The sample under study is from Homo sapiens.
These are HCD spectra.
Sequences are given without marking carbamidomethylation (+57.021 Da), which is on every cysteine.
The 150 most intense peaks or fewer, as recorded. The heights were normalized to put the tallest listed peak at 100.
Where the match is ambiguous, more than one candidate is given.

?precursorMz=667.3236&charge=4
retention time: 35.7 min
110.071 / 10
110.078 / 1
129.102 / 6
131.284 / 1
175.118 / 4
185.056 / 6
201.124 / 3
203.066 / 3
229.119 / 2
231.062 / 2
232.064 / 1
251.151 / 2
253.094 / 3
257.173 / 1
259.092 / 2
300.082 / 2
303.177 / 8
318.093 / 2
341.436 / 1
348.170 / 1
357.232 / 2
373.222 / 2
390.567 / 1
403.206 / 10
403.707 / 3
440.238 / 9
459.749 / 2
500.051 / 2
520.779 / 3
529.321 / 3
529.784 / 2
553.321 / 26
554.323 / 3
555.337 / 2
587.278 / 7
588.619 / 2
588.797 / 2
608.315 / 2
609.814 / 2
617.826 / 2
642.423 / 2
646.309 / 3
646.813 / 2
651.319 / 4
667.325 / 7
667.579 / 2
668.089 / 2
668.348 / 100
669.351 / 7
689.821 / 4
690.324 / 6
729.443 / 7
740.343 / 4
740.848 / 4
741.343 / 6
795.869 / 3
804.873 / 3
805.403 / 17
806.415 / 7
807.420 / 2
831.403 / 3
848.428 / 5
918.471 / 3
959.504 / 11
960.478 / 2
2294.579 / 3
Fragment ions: y1 = 175.12, y2 = 303.18, y3 = 440.24, y4 = 553.32, y6 = 805.40, y6++ = 403.21, y7++ = 459.75, y9++ = 588.80, y10++ = 646.31, y11++ = 689.82, y12++ = 740.34, y13++ = 804.87, y20++++ = 609.81, b2 = 231.06, b3 = 318.09, b5 = 587.28, b7 = 831.40, b8 = 959.50, b9++ = 529.78, y5-NH3 = 651.32, y13-H2O++ = 795.87, b3-H2O = 300.08, b9-H2O++ = 520.78, a2 = 203.07, parent++++ = 667.33, SI internal = 201.12, VE internal = 229.12, IH internal = 251.15, HD internal = 253.09, EE internal = 259.09, PFK internal = 373.22, RPFK internal = 529.32, imm. H = 110.07, y6++ 13C = 403.71, y4 13C = 554.32, y10++ 13C = 646.81, parent++++ 13C = 667.58, y12++ 13C = 740.85
Top hit: DDSIRPFKVETSDEEIHDLHQR
Match probability: 99%
Molecular formula: C113H176N34O41 | Theoretical neutral mass: 2665.2732 Da | Precursor mass error: -3.0 ppm | Matched intensity: 49% | Cleavages seen: 16 of 21 | Source protein: Epoxide hydrolase 1 (EPHX1, P07099) | Order taken from the database: I4-R5, P6-F7, H17-D18